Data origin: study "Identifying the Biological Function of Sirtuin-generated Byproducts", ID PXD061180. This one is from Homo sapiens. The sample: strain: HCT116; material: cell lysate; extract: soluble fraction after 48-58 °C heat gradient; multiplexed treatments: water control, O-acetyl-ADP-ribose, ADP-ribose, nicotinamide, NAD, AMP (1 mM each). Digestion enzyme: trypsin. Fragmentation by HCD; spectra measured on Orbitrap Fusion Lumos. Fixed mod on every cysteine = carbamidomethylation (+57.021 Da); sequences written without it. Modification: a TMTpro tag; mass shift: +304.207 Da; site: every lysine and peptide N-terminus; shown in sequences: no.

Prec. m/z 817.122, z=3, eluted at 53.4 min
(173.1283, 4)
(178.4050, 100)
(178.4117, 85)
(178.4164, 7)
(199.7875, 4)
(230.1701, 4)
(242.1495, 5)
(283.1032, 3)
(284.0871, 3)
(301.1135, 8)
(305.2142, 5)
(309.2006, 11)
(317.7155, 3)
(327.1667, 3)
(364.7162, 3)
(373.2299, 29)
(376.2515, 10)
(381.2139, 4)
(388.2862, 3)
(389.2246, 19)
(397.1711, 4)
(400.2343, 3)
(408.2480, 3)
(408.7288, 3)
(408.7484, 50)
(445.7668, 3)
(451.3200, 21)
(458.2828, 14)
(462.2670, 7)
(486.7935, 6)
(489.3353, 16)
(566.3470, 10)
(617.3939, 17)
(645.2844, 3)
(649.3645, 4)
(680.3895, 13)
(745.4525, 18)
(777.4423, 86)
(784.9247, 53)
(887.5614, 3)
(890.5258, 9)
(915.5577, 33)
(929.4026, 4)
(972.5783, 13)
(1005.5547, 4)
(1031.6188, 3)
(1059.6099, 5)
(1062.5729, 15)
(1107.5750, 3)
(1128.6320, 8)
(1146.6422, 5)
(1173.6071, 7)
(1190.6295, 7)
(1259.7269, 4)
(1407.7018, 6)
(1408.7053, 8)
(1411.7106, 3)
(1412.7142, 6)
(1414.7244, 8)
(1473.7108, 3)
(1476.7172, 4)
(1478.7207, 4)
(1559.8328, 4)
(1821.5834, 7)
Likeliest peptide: AIQQAVGSSLQGDLPNDK
Est. probability: 0.99
Molecular formula: C93[13C]14H179N25[15N]4O35
Calculated mass: 2448.3469 Da
Explained intensity: 42%
Cleavages seen: 16 of 17
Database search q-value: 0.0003
Protein: Splicing factor, arginine/serine-rich 19 (SCAF1, Q9H7N4)
Residues: 38-55
Organism: Homo sapiens
Order not shown by the fragments: A5-V6
Fragment ions: [(451.3200, "y1+"), (566.3470, "y2+"), (680.3895, "y3+"), (777.4423, "y4+"), (389.2246, "y4++"), (890.5258, "y5+"), (445.7668, "y5++"), (1005.5547, "y6+"), (1062.5729, "y7+"), (1190.6295, "y8+"), (376.2515, "b1+"), (489.3353, "b2+"), (617.3939, "b3+"), (745.4525, "b4+"), (915.5577, "b6+"), (972.5783, "b7+"), (1059.6099, "b8+"), (1146.6422, "b9+"), (1259.7269, "b10+"), (1559.8328, "b13+"), (1173.6071, "y8-NH3+"), (1128.6320, "b9-H2O+"), (887.5614, "a6+"), (1031.6188, "a8+"), (301.1135, "int. QGD"), (305.2142, "whole tag")]